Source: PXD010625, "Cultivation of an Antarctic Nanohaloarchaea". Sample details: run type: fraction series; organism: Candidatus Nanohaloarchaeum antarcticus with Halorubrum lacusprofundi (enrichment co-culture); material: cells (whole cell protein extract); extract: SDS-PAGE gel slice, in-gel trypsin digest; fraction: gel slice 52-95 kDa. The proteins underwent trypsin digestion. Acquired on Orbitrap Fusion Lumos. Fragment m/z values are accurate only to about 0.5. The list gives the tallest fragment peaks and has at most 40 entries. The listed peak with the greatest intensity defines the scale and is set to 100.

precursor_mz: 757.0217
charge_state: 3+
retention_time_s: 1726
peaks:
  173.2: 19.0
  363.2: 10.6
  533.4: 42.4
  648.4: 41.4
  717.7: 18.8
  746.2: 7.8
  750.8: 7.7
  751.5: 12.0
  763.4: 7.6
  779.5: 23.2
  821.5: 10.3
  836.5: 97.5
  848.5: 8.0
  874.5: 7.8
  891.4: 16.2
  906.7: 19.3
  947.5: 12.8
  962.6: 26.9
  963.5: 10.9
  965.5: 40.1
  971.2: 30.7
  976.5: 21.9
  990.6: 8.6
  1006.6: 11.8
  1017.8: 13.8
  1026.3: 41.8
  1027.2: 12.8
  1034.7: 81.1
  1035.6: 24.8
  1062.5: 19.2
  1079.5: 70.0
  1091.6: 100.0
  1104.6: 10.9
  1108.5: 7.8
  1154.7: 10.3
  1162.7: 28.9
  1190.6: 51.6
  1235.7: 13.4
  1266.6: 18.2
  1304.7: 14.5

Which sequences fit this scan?
SIQEYRDAAGVNEGMDGLSTR (confidence 0.99)

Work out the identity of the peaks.
mz,ion
1091.6,b10 or y20^2
836.5,y8
1034.7,b9 or y19^2
1079.5,y10
1190.6,b11
533.4,y5
648.4,y6
965.5,y9
971.2,y18^2
779.5,y7
906.7,y17^2
1062.5,y10-17
173.2,a2
717.7,b13^2
1304.7,b12
1235.7,y12
947.5,y9-18
1006.6,a9
363.2,y3
746.2,b14^2
874.5,b7-18

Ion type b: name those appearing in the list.
b11, b12, b13 and b14.

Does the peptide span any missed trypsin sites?
missed=1; after R6.